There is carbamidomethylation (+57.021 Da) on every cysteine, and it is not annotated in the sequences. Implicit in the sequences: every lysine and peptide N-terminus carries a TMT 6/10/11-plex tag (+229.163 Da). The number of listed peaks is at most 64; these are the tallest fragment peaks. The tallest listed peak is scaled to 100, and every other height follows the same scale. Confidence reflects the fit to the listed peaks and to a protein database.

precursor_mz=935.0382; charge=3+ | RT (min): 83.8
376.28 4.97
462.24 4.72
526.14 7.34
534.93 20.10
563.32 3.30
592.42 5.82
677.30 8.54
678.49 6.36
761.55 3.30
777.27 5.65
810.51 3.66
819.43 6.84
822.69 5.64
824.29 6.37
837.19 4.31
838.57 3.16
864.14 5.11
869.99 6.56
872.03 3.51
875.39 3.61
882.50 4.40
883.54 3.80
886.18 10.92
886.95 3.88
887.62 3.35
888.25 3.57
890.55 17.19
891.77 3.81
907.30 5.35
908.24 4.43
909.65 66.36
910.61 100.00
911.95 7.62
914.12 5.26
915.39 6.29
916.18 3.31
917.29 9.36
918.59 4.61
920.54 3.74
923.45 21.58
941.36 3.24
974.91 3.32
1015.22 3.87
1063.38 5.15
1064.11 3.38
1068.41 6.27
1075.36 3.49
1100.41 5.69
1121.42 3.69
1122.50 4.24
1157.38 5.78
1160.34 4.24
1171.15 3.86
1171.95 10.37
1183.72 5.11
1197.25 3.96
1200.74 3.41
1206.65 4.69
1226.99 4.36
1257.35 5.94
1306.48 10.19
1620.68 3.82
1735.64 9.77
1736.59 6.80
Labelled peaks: {"y4": 462.24, "y5": 563.32, "y6": 677.30, "y7": 824.29, "y9": 1068.41, "y9++": 534.93, "b5": 777.27, "b13": 1735.64, "b14++": 917.29, "b9-H2O": 1257.35, "b13-H3PO4++": 819.43, "b15-H3PO4++": 941.36, "b18-H3PO4++": 1122.50, "b21-H2O++ or b21-NH3++": 1306.48, "b13 13C": 1736.59}
Matches:
1. GVDFESS[+79.9663]EDDDDDPFM[+15.9949]NTSSLR	low
2. GVDFES[+79.9663]SEDDDDDPFM[+15.9949]NTSSLR	very low
These differ only in where the modification sits.
Observed mass: 2802.093 Da

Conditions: Taxon: Homo sapiens. Sample details: strain: HEK293T; material: cells; extract: phosphopeptide enrichment (Fe-NTA); fraction: 3. Protein cleavage by trypsin. The instrument was Orbitrap Fusion Lumos, and the fragmentation method was CID. The fragment scans are low resolution (about ±0.5 m/z).